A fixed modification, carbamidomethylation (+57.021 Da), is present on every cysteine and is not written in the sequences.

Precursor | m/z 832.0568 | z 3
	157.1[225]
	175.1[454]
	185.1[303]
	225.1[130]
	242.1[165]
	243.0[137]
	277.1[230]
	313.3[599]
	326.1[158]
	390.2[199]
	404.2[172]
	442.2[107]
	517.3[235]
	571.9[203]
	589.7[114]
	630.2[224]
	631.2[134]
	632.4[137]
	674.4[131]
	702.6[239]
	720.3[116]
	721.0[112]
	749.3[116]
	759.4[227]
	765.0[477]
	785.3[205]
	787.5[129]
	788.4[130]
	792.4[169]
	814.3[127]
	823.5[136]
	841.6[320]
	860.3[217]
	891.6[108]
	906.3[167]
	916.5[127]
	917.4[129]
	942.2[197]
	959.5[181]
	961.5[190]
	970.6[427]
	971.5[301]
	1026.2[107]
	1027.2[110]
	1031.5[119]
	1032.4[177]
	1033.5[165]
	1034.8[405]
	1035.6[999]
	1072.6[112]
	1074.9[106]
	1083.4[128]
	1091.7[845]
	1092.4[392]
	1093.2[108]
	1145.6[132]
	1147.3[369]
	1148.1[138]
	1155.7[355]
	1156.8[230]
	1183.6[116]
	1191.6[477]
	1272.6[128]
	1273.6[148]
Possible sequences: unknown

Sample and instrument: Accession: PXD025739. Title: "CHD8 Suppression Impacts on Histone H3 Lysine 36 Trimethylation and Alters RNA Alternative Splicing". The material is from Homo sapiens. Cleaved with trypsin. Spectra were recorded on Orbitrap Fusion using HCD fragmentation. Fragment m/z values are accurate only to about 0.5.